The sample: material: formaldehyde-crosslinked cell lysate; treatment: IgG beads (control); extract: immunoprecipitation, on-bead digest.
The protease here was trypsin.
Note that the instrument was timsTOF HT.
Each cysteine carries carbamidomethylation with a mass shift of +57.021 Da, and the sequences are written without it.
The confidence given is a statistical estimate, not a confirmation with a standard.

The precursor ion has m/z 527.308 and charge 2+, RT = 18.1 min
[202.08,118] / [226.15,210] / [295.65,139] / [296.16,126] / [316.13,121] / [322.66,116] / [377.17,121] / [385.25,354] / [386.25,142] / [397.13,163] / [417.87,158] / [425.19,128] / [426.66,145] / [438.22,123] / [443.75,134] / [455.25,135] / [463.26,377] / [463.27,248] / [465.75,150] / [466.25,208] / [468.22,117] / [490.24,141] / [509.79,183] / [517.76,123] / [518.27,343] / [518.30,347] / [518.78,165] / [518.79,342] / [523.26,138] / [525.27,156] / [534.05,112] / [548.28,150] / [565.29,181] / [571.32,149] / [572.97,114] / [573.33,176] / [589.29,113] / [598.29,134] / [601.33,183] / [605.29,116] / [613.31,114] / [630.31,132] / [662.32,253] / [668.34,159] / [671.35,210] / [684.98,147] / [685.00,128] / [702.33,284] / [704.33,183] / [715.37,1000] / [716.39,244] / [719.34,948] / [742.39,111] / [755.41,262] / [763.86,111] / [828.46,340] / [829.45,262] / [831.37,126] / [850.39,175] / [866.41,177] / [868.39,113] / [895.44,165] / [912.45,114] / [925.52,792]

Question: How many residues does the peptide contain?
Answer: The peptide has 9 residues.

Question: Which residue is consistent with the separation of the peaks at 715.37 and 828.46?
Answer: The gap comes to 113.09. The residue that fits is leucine or isoleucine (L/I), residue mass 113.08.

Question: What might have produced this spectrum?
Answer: {"KPINSEPIR": 0.99}

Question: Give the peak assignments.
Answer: 715.37 y6; 925.52 y8; 463.26 y8++; 385.25 y3; 518.30 prec-H2O++; 518.79 prec-NH3++; 828.46 y7; 226.15 b2; 601.33 y5

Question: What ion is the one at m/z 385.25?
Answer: The peak at m/z 385.25 is y3: the last 3 residues (PIR), charge 1+.